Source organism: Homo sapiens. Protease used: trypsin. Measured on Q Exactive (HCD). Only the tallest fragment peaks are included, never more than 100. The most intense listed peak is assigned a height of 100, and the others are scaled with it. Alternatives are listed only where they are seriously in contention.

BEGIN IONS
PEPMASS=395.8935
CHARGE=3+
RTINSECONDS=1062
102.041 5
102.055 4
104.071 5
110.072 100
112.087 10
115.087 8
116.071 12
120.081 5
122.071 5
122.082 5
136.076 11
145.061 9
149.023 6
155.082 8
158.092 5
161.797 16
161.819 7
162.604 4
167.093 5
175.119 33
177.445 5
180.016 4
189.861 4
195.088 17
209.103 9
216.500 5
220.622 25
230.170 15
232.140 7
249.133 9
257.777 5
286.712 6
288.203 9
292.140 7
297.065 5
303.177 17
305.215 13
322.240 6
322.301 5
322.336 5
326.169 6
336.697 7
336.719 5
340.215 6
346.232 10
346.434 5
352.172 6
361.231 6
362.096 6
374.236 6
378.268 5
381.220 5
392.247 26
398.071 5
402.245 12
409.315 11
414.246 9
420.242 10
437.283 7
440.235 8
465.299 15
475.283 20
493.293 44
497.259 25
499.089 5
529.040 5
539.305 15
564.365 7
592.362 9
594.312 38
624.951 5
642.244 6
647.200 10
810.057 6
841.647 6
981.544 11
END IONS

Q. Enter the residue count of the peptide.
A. The peptide has 9 residues.

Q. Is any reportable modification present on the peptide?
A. The answer is yes: a TMTpro tag on the N-terminus.

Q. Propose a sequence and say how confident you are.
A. [TMTpro]-STVPGHAGR (prob. 99%)

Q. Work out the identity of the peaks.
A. 110.07 [immonium H], 112.09 [immonium R-17], 155.08 [internal-PG], 158.09 [y1-17], 167.09 [internal-GH-28], 175.12 [y1], 195.09 [internal-GH], 209.10 [internal-HA], 220.62 [y4^2], 232.14 [y2], 249.13 [y5^2], 292.14 [internal-PGH], 303.18 [y3], 305.22 [whole tag], 392.25 [b1], 440.24 [y4], 465.30 [a2], 475.28 [b2-18], 493.29 [b2], 497.26 [y5], 564.37 [a3], 592.36 [b3], 594.31 [y6]

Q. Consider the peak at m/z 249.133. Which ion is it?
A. The signal at m/z 249.133 corresponds to y5^2, namely the last 5 residues (GHAGR), charge 2+.

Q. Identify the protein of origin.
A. Purine nucleoside phosphorylase (PNP, P00491), residues 59 to 67.